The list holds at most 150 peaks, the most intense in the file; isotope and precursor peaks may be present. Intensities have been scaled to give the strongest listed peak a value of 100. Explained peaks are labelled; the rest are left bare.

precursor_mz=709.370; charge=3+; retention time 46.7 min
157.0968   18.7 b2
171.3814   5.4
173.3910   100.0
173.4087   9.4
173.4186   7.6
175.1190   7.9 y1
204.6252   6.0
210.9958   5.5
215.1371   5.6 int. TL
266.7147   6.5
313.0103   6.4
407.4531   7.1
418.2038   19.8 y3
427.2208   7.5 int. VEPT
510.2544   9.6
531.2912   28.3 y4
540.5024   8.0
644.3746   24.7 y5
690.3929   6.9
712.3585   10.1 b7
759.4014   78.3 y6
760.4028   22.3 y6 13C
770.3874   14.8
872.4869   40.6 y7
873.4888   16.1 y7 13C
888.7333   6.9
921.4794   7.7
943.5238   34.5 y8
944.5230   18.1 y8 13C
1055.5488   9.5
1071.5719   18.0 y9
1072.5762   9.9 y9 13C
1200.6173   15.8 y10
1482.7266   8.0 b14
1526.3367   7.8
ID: GVEPTEVTLEQALDLLNER (99%)
Modified residues: none
Molecular formula: C91H152N24O34
Calculated mass: 2125.0903 Da
Backbone bonds with an ion: 11 of 18
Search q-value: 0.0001
Protein match: DNA topoisomerase 1 (topA, A0A0D8FUM1)
Position in protein: 835-853
Organism: Ferrimicrobium acidiphilum
Precursor neutral mass: 2125.088 Da
Stretches of unproven order: G1-V2, E3-V7, T8-L9, N17-E18

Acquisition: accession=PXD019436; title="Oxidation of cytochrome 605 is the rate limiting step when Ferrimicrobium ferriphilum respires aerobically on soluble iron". Taxon: Ferrimicrobium acidiphilum DSM 19497. The sample: run type: fraction series; strain: DSM 19497; material: cells; fraction: basic reverse phase fraction 10. The sample was digested using trypsin. MS instrument: Orbitrap Fusion | fragmentation: HCD.